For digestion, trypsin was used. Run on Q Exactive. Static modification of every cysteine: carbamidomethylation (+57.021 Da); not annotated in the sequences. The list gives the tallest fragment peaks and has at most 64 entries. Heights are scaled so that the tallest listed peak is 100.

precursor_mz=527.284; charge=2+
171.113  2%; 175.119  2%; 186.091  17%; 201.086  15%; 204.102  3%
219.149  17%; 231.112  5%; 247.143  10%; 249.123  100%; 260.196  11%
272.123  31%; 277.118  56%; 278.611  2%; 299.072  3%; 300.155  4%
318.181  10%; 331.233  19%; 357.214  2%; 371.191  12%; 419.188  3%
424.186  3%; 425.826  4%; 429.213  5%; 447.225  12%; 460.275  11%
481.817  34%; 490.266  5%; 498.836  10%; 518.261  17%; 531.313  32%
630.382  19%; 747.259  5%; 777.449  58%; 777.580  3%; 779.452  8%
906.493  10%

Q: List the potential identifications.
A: FEFVAEAIK (99%)

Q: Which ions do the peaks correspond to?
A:
| m/z | ion |
|---|---|
| 171.113 | internal-VA |
| 201.086 | internal-AE |
| 219.149 | internal-FV-CO |
| 247.143 | internal-FV |
| 249.123 | a2 |
| 260.196 | y2 |
| 272.123 | internal-AEA |
| 277.118 | b2 |
| 300.155 | internal-VAE |
| 318.181 | internal-FVA |
| 331.233 | y3 |
| 371.191 | internal-VAEA |
| 424.186 | b3 |
| 447.225 | internal-EFVA |
| 460.275 | y4 |
| 531.313 | y5 |
| 630.382 | y6 |
| 777.449 | y7 |
| 906.493 | y8 |